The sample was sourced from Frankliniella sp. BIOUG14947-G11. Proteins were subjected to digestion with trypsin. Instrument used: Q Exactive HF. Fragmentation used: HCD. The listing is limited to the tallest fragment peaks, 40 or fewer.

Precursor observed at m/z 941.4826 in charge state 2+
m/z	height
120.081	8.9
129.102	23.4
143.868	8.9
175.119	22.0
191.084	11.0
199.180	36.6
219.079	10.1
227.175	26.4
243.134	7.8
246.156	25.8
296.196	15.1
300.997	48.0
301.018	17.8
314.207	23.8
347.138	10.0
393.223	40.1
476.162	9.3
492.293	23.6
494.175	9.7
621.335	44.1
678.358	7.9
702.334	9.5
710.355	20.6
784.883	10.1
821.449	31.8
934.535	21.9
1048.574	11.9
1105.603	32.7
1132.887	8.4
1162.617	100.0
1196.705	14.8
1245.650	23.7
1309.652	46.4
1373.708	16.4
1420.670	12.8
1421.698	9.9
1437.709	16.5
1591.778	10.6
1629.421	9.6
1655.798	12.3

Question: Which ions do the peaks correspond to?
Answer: y1 175.119, y2 246.156, y3 393.223, y4 492.293, y5 621.335, y6 821.449, y7 934.535, y8 1048.574, y9 1105.603, y10 1162.617, y11 1309.652, y12 1437.709, y13^2+ 784.883, y14 1655.798, b2 227.175, b3 314.207, y11-CH4SO 1245.650, y12-CH4SO 1373.708, y12-NH3 1420.670, y12-H2O^2+ 710.355, y14-CH4SO 1591.778, b3-H2O 296.196, b6-H2O 702.334, a2 199.180, int SM-CO 191.084, int SM 219.079, int SMQ 347.138, int SMQM(ox) 494.175, imm(F) 120.081

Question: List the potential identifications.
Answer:
1) LISMQM(ox)GGNLK(lac)EVFAR: 90%

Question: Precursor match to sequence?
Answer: Error in ppm: +1.0 (calculated m/z 941.4817).